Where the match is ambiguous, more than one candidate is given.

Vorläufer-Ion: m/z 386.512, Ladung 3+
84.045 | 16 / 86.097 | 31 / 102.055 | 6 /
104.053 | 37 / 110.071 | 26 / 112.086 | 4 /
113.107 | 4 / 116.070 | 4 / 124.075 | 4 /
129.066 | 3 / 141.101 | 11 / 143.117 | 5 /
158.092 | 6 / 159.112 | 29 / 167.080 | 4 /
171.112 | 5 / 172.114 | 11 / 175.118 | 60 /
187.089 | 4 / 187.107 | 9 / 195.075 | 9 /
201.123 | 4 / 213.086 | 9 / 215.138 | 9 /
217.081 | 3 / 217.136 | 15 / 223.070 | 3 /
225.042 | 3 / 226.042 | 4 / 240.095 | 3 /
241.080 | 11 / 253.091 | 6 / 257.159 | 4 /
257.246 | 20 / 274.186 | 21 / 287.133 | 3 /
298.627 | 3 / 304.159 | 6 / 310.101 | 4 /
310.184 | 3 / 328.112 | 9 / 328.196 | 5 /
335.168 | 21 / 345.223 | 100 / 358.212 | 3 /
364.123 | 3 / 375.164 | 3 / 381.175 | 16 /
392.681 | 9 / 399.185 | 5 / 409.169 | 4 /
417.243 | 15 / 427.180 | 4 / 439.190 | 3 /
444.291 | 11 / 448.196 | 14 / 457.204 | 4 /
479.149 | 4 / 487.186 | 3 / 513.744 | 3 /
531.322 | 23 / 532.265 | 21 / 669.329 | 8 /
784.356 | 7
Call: MLEDHDIER
ID confidence: 0.99
PTMs: none
Formula: C47H76N14O18S
Calculated mass: 1156.5183 Da
Matched intensity: 43%
Cleavages seen: 8 of 8
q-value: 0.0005
From protein: PPM-type phosphatase domain-containing protein (NITMOv2_1451, A0A0K2GAA2)
Protein positions: 204-212
Organism: Nitrospira moscoviensis
Precursor neutral mass: 1156.514 Da
Explained peaks:
84.045 | 16 (immonium E-H2O) / 86.097 | 31 (immonium L/I) / 102.055 | 6 (immonium E) /
104.053 | 37 (immonium M) / 110.071 | 26 (immonium H) / 112.086 | 4 (immonium R-NH3) /
113.107 | 4 (unassigned) / 116.070 | 4 (unassigned) / 124.075 | 4 (unassigned) /
129.066 | 3 (unassigned) / 141.101 | 11 (unassigned) / 143.117 | 5 (unassigned) /
158.092 | 6 (y1-NH3) / 159.112 | 29 (unassigned) / 167.080 | 4 (unassigned) /
171.112 | 5 (unassigned) / 172.114 | 11 (unassigned) / 175.118 | 60 (y1) /
187.089 | 4 (unassigned) / 187.107 | 9 (unassigned) / 195.075 | 9 (unassigned) /
201.123 | 4 (unassigned) / 213.086 | 9 (unassigned) / 215.138 | 9 (unassigned) /
217.081 | 3 (unassigned) / 217.136 | 15 (a2) / 223.070 | 3 (unassigned) /
225.042 | 3 (unassigned) / 226.042 | 4 (unassigned) / 240.095 | 3 (unassigned) /
241.080 | 11 (unassigned) / 253.091 | 6 (unassigned) / 257.159 | 4 (unassigned) /
257.246 | 20 (unassigned) / 274.186 | 21 (unassigned) / 287.133 | 3 (y2-NH3) /
298.627 | 3 (unassigned) / 304.159 | 6 (y2) / 310.101 | 4 (unassigned) /
310.184 | 3 (unassigned) / 328.112 | 9 (unassigned) / 328.196 | 5 (unassigned) /
335.168 | 21 (y5^2+) / 345.223 | 100 (unassigned) / 358.212 | 3 (unassigned) /
364.123 | 3 (unassigned) / 375.164 | 3 (unassigned) / 381.175 | 16 (unassigned) /
392.681 | 9 (y6^2+) / 399.185 | 5 (unassigned) / 409.169 | 4 (unassigned) /
417.243 | 15 (y3) / 427.180 | 4 (unassigned) / 439.190 | 3 (unassigned) /
444.291 | 11 (unassigned) / 448.196 | 14 (y7-H2O^2+) / 457.204 | 4 (y7^2+) /
479.149 | 4 (unassigned) / 487.186 | 3 (unassigned) / 513.744 | 3 (y8^2+) /
531.322 | 23 (unassigned) / 532.265 | 21 (y4) / 669.329 | 8 (y5) /
784.356 | 7 (y6)

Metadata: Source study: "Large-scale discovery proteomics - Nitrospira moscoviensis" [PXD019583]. Source organism: Nitrospira moscoviensis. Conditions of this sample: run type: fraction series; strain: M-1; genome: NZ_CP011801.1; material: cells; medium: NOB mineral salts medium with nitrite; setting: membrane bioreactor, steady state; extract: soluble protein fraction, high pH reversed-phase fractionated; fraction: high pH fraction 1. Enzyme used for proteolysis: trypsin. Recorded on Q Exactive.